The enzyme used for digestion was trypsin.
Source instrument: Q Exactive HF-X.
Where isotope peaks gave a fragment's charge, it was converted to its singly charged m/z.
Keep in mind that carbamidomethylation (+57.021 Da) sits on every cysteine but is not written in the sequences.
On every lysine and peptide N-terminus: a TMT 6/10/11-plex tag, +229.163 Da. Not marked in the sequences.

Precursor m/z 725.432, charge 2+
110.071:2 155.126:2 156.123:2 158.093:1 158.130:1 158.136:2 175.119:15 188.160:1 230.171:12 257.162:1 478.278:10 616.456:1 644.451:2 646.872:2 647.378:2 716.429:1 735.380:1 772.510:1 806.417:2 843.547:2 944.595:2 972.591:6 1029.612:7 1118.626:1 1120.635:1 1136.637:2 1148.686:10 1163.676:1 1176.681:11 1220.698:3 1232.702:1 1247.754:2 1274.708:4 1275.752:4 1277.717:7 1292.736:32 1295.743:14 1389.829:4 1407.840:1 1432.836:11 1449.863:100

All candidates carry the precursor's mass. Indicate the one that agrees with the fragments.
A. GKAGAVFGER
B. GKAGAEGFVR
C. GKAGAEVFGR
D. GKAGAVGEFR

GKAGAEGFVR, labeled B. Looking at matched b and y ions, we get 8 for A, 12 for B, 10 for C and 8 for D.

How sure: confident
Peak identities: 175.12: y1 | 478.28: y4 | 735.38: y7 | 806.42: y8 | 1163.68: y9 | 644.45: b2 | 772.51: b4 | 843.55: b5 | 972.59: b6 | 1029.61: b7 | 1176.68: b8 | 1275.75: b9 | 158.09: y1-NH3 | 257.16: y2-NH3 | 616.46: a2 | 944.60: a6 | 1148.69: a8 | 1247.75: a9 | 716.43: precursor-H2O(2+) | 1449.86: precursor | 230.17: whole tag